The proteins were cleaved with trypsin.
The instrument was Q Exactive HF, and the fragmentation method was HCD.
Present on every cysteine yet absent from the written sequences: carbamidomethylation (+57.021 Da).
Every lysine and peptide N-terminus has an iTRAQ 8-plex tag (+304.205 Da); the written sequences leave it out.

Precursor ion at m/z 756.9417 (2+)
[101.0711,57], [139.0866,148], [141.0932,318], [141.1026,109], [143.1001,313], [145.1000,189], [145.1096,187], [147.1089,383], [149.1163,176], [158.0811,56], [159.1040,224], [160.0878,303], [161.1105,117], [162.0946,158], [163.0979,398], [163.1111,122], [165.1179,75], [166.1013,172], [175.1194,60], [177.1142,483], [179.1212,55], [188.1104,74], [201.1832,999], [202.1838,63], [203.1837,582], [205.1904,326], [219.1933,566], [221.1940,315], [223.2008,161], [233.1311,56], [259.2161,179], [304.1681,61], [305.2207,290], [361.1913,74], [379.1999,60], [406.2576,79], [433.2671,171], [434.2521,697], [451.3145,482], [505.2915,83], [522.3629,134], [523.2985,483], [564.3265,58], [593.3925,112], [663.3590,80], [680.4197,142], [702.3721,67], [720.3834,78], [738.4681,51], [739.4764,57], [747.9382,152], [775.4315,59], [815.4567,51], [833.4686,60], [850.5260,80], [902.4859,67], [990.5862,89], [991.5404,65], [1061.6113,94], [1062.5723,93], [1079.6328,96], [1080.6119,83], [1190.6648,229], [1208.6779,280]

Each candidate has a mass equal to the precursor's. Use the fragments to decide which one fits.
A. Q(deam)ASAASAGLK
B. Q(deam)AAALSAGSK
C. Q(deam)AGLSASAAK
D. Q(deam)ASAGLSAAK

Answer D: Q(deam)ASAGLSAAK. The number of matched b and y ions is 7 for A, 5 for B, 10 for C and 13 for D.

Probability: 99%
Fragment matches: y1 451.31, y2 522.36, y3 593.39, y4 680.42, y6 850.53, y9 1079.63, b1 434.25, b2 505.29, b4 663.36, b5 720.38, b6 833.47, b8 991.54, b9 1062.57, y8-H2O 990.59, y9-H2O 1061.61, b5-H2O 702.37, b6-H2O 815.46, b7-H2O 902.49, a1 406.26, a3 564.33, parent-H2O(2+) 747.94